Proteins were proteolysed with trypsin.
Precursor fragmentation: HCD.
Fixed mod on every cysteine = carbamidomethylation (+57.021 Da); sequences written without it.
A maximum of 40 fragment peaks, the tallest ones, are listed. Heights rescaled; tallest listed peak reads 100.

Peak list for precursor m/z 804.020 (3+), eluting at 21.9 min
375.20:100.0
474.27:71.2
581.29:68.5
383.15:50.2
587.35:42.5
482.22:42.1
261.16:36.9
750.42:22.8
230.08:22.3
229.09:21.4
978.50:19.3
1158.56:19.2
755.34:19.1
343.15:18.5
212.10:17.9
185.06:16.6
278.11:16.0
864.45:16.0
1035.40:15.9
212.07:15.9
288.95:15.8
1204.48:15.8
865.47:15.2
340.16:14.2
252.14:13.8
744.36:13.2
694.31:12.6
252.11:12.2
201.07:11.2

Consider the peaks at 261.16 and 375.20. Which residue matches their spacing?
With a residue mass of 114.04, asparagine (N) matches the gap of 114.04.

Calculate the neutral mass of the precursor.
The expression (m/z − 1.00728) × 3 evaluates to 2409.038 Da.

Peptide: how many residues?
It contains 20 residues.

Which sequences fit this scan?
{"MNHVVYNDDDDNNNYLVNNK": "99%"}

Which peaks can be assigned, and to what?
229.09 [int. NN] | 230.08 [int. ND] | 252.11 [int. NH] | 261.16 [y2] | 278.11 [int. YN] | 375.20 [y3] | 383.15 [b3] | 474.27 [y4] | 482.22 [b4] | 581.29 [b5] | 587.35 [y5] | 750.42 [y6] | 864.45 [y7] | 978.50 [y8]

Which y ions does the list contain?
y2, y3, y4, y5, y6, y7 and y8.

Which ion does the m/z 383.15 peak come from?
The ion b3 accounts for m/z 383.15: the first 3 residues (MNH), charge 1+.

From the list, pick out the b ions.
b3, b4 and b5.

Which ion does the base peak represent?
Ion y3 is the peak at m/z 375.20: the last 3 residues (NNK), charge 1+.